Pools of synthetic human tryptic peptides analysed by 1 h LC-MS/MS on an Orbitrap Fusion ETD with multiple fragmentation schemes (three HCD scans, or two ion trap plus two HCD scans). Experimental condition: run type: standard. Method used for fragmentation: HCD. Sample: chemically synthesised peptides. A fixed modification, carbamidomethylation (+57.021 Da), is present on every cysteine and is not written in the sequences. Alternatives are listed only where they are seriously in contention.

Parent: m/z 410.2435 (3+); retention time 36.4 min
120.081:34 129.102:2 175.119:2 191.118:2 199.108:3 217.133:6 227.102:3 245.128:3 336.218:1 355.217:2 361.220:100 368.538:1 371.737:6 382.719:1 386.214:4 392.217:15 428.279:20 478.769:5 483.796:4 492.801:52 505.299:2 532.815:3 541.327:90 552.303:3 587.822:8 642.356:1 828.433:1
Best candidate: FPELALQRVR - almost certain, 99%
Calculated mass: 1227.7088 Da
Measured neutral mass: 1227.709 Da
Order taken from the database: L6-V9
Assigned peaks: 120.081 imm F, 175.119 y1, 199.108 internal PE-CO, 217.133 a2, 227.102 internal PE, 245.128 b2, 336.218 y5^2+, 361.220 y9^3+, 371.737 y6^2+, 428.279 y7^2+, 483.796 y8-H2O^2+, 492.801 y8^2+, 532.815 y9-NH3^2+, 541.327 y9^2+